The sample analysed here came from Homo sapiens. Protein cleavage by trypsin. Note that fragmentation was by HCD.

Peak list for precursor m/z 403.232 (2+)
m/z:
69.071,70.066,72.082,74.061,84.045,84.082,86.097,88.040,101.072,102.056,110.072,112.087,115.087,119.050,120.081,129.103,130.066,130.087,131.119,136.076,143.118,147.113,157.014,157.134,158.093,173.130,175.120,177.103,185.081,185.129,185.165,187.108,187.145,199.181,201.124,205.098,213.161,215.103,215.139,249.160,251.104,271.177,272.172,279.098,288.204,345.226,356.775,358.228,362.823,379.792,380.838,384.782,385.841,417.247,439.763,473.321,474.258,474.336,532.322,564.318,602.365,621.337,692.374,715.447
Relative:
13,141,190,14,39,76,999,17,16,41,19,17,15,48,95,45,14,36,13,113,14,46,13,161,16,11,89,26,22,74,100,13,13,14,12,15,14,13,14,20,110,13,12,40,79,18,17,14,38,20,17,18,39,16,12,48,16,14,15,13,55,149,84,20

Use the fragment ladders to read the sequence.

A precursor at m/z 403.232 with charge 2+ means a neutral mass of 804.449 Da.

Stepping through the y ions from the C-terminus, beginning from water plus a proton (19.018):
y1 175.120: +156.102 = R
y2 288.204: +113.084 = L/I
y3 417.247: +129.043 = E
y4 564.318: +147.071 = F
y5 621.337: +57.019 = G
y6 692.374: +71.037 = A
The gap from the last y ion to the whole peptide (MH+) is 113.08, which corresponds to L/I

The matched peptide is LAGFELR, calculated mass 804.449 Da. The masses do not tell L from I, so that choice is not read from the ladders.

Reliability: 0.99
Annotation: immonium E-H2O (84.045) | immonium L/I (86.097) | immonium E (102.056) | immonium R-NH3 (112.087) | immonium F (120.081) | a2 (157.134) | y1-NH3 (158.093) | y1 (175.120) | internal GF-CO (177.103) | b2 (185.129) | internal GF (205.098) | y2-NH3 (271.177) | y2 (288.204) | y3 (417.247) | y4 (564.318) | y5 (621.337) | y6 (692.374)